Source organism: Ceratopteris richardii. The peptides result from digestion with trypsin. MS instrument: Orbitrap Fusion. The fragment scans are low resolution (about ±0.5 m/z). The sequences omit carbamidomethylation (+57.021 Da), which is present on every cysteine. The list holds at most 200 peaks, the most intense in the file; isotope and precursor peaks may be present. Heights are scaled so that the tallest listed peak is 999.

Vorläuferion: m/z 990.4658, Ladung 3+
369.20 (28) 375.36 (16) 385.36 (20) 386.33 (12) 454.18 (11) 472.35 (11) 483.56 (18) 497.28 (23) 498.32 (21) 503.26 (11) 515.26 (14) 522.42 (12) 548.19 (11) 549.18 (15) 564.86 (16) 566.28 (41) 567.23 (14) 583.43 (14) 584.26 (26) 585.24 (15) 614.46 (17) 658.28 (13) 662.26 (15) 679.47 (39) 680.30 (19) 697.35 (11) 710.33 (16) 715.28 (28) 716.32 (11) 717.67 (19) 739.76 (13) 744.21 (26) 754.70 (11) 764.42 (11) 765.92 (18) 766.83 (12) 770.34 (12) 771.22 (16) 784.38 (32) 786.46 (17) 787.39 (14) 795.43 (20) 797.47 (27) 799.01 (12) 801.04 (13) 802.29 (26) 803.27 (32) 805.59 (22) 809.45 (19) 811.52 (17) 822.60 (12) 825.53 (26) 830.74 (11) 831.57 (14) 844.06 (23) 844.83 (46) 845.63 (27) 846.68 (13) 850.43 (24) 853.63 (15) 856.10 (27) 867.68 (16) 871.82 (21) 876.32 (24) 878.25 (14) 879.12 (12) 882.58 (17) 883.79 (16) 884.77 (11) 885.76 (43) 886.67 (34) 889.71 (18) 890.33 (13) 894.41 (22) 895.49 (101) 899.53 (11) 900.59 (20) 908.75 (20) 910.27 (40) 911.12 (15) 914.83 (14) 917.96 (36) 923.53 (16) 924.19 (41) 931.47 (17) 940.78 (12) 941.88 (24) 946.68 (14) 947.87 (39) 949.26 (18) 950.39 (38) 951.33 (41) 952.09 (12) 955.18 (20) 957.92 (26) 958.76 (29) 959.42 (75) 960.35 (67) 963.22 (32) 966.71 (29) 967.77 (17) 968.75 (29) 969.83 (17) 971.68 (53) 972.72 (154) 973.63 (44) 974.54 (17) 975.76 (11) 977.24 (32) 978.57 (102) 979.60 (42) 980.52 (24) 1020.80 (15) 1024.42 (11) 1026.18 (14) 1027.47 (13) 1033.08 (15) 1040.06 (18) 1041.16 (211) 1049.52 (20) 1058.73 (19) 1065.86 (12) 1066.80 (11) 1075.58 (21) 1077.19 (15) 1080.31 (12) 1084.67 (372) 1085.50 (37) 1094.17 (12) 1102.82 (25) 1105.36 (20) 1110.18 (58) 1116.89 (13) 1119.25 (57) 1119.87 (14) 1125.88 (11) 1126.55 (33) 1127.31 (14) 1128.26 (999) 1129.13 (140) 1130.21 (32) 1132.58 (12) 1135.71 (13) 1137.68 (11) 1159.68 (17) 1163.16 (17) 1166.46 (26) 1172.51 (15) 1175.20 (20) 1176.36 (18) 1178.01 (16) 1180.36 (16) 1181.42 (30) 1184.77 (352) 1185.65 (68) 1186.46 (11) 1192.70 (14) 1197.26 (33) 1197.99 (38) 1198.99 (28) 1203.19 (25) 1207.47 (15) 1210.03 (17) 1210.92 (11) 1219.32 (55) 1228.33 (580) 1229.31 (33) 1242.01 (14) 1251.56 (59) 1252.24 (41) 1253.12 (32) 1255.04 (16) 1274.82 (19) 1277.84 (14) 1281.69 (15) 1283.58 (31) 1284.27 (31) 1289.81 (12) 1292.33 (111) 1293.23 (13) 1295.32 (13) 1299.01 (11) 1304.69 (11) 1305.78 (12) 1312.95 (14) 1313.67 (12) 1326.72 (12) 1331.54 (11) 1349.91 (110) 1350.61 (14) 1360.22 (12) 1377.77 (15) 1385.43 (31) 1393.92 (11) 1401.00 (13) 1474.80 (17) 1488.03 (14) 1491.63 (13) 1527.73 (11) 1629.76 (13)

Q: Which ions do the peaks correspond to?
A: 797.47 [y7+] | 1126.55 [y10+ +TDL] | 895.49 [y17++] | 959.42 [y18++ +Q] | 1041.16 [y19++ +Y] | 1084.67 [y20++ +S] | 1128.26 [y21++ +S] | 1184.77 [y22++ +L] | 1228.33 [y23++ +S] | 1292.33 [y24++ +Q] | 1349.91 [y25++ +D] | 715.28 [b7+] | 802.29 [b8+ +S] | 972.72 [b19++] | 369.20 [b4-H2O+] | 497.28 [b5-H2O+] | 584.26 [b6-H2O+] | 716.32 [b7+ isotope]

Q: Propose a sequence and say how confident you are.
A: EAADQSLSSYQTAMSTATTDLSSTHPIR, probability 0.99

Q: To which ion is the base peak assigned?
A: That's y21++ at m/z 1128.26, in other words the last 21 residues (SSYQTAMSTATTDLSSTHPIR), charge 2+.